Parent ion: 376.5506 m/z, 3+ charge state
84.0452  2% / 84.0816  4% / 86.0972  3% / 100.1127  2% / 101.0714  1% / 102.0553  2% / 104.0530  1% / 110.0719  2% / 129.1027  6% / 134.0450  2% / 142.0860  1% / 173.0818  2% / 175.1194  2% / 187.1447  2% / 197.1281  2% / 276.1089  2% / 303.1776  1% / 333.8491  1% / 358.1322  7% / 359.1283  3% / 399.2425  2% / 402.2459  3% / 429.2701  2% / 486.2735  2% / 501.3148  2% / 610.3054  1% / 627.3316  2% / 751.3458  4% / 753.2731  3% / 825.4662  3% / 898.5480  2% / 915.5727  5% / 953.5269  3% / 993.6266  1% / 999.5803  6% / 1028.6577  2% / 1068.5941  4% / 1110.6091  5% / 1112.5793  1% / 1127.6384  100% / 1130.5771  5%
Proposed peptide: RRQGEVVQR (confidence 90%)
Modifications: none
Chemical formula: C45H82N20O14
Calculated monoisotopic mass: 1126.6319 Da
Precursor error: -1.7 ppm
Cleavages seen: 5 of 8
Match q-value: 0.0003
Precursor neutral mass: 1126.630 Da
Order not fixed by the main ion series: R2-E5
Interpreted peaks:
84.0452,E-18 immonium
101.0714,Q immonium
102.0553,E immonium
175.1194,y1
303.1776,y2
402.2459,y3
486.2735,y8^2
501.3148,y4
610.3054,b5-17
627.3316,b5
825.4662,b7
953.5269,b8
1127.6384,precursor

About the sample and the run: Species: Homo sapiens. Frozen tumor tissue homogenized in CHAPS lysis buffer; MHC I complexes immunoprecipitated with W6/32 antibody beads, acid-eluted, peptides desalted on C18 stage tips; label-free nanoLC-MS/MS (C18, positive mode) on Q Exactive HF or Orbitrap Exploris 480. Recorded for this sample: material: lung tumor tissue; clinical group: non-small cell lung carcinoma; extract: MHC class I immunoprecipitation (W6/32), eluted peptides. The peptides were not produced by a protease digestion step.